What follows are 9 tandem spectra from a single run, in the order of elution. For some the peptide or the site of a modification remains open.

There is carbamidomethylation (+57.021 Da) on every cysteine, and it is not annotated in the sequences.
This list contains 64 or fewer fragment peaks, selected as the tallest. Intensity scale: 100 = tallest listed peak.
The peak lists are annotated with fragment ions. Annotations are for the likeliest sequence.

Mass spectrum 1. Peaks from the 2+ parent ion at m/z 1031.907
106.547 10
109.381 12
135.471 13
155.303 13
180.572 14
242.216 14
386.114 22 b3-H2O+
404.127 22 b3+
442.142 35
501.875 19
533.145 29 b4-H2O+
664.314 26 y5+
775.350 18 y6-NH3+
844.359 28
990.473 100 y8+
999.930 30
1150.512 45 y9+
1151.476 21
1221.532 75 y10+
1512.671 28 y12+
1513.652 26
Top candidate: ENCM[+15.9949]YQACPTQDCNKK
ID confidence: high, 90%
Theoretical neutral mass: 2061.8013 Da | Measured neutral mass: 2061.799 Da

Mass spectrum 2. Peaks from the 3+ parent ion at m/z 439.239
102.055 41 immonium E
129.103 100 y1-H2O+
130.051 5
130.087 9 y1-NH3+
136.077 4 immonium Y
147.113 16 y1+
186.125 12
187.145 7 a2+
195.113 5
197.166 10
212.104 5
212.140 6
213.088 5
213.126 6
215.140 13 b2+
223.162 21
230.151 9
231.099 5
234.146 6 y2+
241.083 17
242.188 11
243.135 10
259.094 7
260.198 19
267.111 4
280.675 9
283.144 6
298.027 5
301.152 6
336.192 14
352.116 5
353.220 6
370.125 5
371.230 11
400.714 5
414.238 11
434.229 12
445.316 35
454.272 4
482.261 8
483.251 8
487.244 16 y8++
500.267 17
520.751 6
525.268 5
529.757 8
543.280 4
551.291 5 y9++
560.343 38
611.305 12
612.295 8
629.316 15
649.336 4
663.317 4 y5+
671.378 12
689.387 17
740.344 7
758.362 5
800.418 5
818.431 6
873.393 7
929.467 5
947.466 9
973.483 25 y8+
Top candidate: ITKPNVYHESK
ID confidence: high, 90%
Theoretical neutral mass: 1314.6932 Da | Measured neutral mass: 1314.695 Da
Likely also present: KLEEEEDGKLK [z=3] - b2+ (242.188), y2+ (260.198), b3+ (371.230), y4+ (445.316), y5+ (560.343), b5+ (629.316), y6+ (689.387), b6+ (758.362), y7+ (818.431), b7+ (873.393)

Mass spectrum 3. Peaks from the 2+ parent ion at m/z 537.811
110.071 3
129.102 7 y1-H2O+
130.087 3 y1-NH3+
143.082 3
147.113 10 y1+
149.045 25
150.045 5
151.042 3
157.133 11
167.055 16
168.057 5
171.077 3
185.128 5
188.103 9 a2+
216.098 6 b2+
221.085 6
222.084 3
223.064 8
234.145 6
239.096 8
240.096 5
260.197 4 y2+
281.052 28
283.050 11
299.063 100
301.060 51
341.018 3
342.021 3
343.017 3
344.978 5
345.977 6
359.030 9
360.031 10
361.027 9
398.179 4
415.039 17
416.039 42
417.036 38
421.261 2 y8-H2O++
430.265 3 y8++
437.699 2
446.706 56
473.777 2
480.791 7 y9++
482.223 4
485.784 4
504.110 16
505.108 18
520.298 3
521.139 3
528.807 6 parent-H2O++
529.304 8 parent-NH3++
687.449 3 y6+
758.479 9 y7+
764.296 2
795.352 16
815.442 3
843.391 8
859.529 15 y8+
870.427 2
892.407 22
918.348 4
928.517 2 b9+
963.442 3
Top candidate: NTTADKLAIK
ID confidence: high, 90%
Theoretical neutral mass: 1073.6081 Da | Measured neutral mass: 1073.607 Da

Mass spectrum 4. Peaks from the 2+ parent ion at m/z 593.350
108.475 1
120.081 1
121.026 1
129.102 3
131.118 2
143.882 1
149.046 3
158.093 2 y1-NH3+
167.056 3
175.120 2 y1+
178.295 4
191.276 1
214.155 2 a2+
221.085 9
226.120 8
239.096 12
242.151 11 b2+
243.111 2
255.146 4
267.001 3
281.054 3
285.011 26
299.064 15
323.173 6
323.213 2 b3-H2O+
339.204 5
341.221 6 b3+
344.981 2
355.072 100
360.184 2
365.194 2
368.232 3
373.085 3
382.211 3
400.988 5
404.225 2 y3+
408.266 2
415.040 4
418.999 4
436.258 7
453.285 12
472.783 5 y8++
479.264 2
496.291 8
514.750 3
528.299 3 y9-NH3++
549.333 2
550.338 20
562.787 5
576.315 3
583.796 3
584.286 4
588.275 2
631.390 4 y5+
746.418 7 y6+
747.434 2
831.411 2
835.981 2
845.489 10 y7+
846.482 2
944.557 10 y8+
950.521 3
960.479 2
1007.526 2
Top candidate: LQVVDKVTQR
ID confidence: very high, 99%
Theoretical neutral mass: 1184.6877 Da | Measured neutral mass: 1184.685 Da

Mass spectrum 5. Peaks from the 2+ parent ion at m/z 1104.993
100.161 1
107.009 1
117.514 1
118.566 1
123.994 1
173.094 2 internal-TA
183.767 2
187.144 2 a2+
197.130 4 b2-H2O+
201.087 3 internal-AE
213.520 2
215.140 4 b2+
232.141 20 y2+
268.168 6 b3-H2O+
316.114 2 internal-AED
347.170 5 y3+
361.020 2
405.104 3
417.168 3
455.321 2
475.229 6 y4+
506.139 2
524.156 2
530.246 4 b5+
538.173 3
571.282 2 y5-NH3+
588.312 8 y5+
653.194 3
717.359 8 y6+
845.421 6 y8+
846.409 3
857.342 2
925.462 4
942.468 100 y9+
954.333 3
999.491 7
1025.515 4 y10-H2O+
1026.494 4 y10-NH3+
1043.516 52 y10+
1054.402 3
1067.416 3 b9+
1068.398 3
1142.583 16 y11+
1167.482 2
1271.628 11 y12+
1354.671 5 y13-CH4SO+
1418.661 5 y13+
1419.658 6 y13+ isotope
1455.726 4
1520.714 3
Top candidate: ITAEDCTM[+15.9949]EVTPGAEIQDGR
ID confidence: very high, 99%
Theoretical neutral mass: 2207.9675 Da | Measured neutral mass: 2207.971 Da

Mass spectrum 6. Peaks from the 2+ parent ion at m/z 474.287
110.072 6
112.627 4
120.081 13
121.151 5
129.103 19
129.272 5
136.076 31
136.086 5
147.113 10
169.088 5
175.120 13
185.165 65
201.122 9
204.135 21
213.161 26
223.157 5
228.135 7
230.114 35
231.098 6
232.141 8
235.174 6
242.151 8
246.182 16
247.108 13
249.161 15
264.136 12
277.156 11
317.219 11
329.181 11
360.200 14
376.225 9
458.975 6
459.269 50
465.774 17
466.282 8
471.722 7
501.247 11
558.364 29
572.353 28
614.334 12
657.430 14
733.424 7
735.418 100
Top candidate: no reliable match
Measured neutral mass: 946.559 Da

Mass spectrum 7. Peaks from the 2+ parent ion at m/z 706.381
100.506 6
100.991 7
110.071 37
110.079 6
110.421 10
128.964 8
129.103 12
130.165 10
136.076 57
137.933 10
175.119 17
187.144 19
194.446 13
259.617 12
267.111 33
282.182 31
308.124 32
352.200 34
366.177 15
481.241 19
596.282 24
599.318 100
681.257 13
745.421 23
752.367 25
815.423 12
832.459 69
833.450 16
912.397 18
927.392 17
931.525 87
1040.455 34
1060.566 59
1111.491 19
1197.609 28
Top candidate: none found
Measured neutral mass: 1410.747 Da
Some peaks fit a peptide that may have been co-isolated: VSLAGACGVGGYGSR [z=2] - y1+ (175.119), y6+ (596.282), y8+ (752.367), y9+ (912.397), y11+ (1040.455), y12+ (1111.491)

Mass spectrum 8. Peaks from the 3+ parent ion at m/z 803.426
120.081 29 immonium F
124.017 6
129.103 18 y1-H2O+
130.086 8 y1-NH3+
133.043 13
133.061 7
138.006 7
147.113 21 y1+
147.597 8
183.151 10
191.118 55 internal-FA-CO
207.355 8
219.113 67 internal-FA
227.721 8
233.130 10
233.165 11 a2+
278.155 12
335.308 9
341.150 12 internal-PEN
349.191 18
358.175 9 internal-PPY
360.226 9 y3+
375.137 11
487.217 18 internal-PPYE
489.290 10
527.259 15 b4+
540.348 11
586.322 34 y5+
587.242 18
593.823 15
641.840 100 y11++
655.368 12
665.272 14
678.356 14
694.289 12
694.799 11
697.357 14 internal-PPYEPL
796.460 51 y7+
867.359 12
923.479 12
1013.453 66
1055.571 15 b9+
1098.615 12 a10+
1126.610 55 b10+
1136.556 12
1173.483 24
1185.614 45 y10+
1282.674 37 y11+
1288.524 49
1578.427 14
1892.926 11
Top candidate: FLEHKGPVFAPPYEPLPENVK
ID confidence: high, 90%
Theoretical neutral mass: 2407.2576 Da | Measured neutral mass: 2407.256 Da

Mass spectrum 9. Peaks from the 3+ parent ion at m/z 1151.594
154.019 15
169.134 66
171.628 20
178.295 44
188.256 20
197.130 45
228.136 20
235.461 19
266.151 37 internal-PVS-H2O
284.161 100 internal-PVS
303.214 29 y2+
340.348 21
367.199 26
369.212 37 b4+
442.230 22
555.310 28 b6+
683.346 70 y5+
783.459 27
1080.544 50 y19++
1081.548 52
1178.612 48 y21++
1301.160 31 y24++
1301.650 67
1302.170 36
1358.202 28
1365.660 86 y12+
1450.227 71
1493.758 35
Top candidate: SALPVSPSISSAPVPVEIENLPQSPGTDQHDRK
ID confidence: high, 90%
Theoretical neutral mass: 3451.7583 Da | Measured neutral mass: 3451.760 Da

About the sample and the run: Species sampled: Homo sapiens. Streptavidin bead pull-downs eluted in LDS buffer, short SDS-PAGE cut into 10 bands, in-gel trypsin digestion; nanoLC-MS/MS (NanoAcquity, Luna C18) on Orbitrap Fusion Lumos, data-dependent acquisition. For digestion, trypsin was used. These spectra were measured on Orbitrap Fusion Lumos.